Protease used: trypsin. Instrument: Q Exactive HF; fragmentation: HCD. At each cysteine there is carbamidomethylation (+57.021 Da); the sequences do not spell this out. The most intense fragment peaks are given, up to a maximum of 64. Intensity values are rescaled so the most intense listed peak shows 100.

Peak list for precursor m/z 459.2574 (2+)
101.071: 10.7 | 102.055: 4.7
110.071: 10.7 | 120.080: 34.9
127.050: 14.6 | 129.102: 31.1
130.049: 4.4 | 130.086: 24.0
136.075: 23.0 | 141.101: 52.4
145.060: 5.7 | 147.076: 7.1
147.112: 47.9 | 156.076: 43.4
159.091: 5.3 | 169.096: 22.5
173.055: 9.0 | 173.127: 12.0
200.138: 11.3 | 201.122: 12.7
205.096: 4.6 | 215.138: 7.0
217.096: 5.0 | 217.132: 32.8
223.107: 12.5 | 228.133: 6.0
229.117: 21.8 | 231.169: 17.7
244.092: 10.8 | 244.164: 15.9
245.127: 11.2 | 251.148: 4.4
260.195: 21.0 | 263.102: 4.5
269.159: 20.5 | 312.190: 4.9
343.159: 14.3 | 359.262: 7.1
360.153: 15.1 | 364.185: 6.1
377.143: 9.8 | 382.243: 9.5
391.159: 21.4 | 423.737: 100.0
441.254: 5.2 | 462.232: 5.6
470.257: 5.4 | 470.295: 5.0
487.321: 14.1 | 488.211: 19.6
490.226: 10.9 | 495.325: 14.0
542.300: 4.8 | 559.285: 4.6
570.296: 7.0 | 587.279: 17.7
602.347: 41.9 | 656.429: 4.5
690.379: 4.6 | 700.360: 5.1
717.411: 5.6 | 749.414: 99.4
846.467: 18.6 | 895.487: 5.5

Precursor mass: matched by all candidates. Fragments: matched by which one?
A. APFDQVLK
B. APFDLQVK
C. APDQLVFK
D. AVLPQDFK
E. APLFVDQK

Best fit: A
A count of matched b and y ions gives 10 for A, 8 for B, 5 for C, 3 for D and 5 for E.

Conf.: confident, 99%
Assigned peaks: immonium Q at 101.071, immonium F at 120.080, y1-H2O at 129.102, y1-NH3 at 130.086, a2 at 141.101, y1 at 147.112, b2 at 169.096, internal QV-CO at 200.138, internal PF-CO at 217.132, internal QV at 228.133, internal DQ at 244.092, y4++ at 244.164, internal PF at 245.127, y2 at 260.195, internal FD at 263.102, internal DQV at 343.159, y3 at 359.262, internal PFD at 360.153, internal FDQ at 391.159, y7++ at 423.737, y4-NH3 at 470.295, y4 at 487.321, internal PFDQ at 488.211, internal FDQV at 490.226, internal PFDQV at 587.279, y5 at 602.347, internal PFDQVL at 700.360, y6 at 749.414, y7 at 846.467